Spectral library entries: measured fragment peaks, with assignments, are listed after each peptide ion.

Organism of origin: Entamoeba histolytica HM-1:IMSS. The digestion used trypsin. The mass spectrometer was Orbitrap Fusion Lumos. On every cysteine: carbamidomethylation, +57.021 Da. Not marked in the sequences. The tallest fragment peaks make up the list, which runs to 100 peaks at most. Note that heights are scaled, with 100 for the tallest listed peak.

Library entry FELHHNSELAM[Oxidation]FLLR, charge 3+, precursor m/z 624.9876
157.134 5
159.092 11
173.128 41
175.119 22 y1
183.113 4
183.149 5
187.144 10
191.118 81
199.180 5
201.123 27
204.134 13
205.097 6
215.139 10
217.082 7
217.134 13
219.113 24
221.084 5
225.043 5
228.134 5
233.165 14
234.145 10
239.094 6
240.097 6
243.133 5
244.213 100
245.128 15
246.127 8
249.123 23 a2
251.151 5
258.109 8
261.159 9
275.124 5
276.134 32
277.118 15 b2
288.203 9 y2
295.104 5
300.203 29
315.167 6
316.200 6
319.176 5
333.176 8
345.179 5
348.192 9
363.187 5
371.192 10
392.196 10
401.287 9 y3
424.195 5 b7-H2O++
433.201 10 b7++
434.225 20
434.262 47
434.763 59
483.726 7
484.278 7
488.716 7 b8-H2O++
489.217 7 b8-H2O++ 13C
497.722 16 b8++
527.264 5 b4
537.790 7
547.309 24
548.356 23 y4
554.263 10 b9++
576.319 5
616.335 8
631.392 19 y5-CH4SO
641.017 7
641.354 10
641.846 5
660.391 19
664.315 5 b5
678.327 11
678.713 10
679.048 22
679.392 12
695.391 13 y5
702.431 25 y6-CH4SO
716.740 7
765.765 11
766.429 19 y6
773.476 19
777.394 5
815.518 10 y7-CH4SO
879.507 7 y7
891.477 7
902.521 20
973.559 9
987.452 6
994.438 14 b8
1004.557 7
1005.454 5
1030.576 53
1053.533 5
1054.530 9
1102.570 5
1145.639 6 y10-CH4SO
1151.615 4
1166.612 5
1167.618 8
1282.701 5
1427.774 7
Estimated confidence: near certain, 99%